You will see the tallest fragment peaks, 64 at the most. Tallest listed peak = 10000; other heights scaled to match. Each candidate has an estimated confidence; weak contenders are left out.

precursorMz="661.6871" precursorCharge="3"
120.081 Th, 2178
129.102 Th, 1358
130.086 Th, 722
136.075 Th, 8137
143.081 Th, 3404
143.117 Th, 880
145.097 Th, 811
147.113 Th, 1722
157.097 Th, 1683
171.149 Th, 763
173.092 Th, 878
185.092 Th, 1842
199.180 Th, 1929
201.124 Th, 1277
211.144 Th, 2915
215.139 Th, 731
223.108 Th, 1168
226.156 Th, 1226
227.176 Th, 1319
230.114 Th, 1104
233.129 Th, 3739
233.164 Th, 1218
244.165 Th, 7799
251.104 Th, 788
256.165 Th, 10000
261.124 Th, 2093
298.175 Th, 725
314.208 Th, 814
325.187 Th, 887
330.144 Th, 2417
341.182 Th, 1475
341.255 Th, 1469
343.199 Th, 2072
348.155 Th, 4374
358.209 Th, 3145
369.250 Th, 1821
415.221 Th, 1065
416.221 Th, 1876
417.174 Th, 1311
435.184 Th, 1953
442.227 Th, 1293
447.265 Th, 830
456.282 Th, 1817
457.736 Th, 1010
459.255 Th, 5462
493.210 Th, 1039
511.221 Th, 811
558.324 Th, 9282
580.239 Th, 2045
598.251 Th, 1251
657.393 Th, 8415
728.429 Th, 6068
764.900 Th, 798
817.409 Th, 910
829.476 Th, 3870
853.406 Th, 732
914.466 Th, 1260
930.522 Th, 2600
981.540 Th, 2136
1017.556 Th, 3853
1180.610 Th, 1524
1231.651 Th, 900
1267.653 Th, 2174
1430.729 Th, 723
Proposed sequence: AALLSPYSYSTTAVVTNPK
Assignment confidence: 0.99
Runners-up: none close
Mods: none; Elemental formula: C90H143N21O29; Calculated mass: 1982.0361 Da; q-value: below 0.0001; Taxon: Homo sapiens; Termini: one end was not made by the enzyme
Fragment assignments:
147.11 y1
244.17 y2
358.21 y3
459.26 y4
558.32 y5
657.39 y6
728.43 y7
829.48 y8
930.52 y9
1017.56 y10
1180.61 y11
1267.65 y12
143.08 b2
256.17 b3
369.25 b4
456.28 b5
129.10 y1-H2O
130.09 y1-NH3
226.16 y2-H2O
341.18 y3-NH3
442.23 y4-NH3
341.26 a4
145.10 int. TA-CO
157.10 int. SP-CO
173.09 int. TA
185.09 int. SP
199.18 int. LL-CO
201.12 int. LS
223.11 int. YS-CO
227.18 int. LL
233.13 int. PY-CO
251.10 int. YS
261.12 int. PY
298.18 int. LSP
314.21 int. LLS
330.14 int. SPY-H2O
348.16 int. SPY
435.18 int. SPYS
511.22 int. PYSY
598.25 int. PYSYS
136.08 imm(Y)

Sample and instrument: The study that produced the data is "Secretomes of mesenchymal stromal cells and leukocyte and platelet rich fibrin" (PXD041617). Material from Homo sapiens was analysed. Experimental condition: material: L-PRF conditioned medium; extract: conditioned medium, 3 kDa ultrafiltration. Proteins were cut into peptides with trypsin. Note that the data were acquired on LTQ Orbitrap Elite with HCD fragmentation.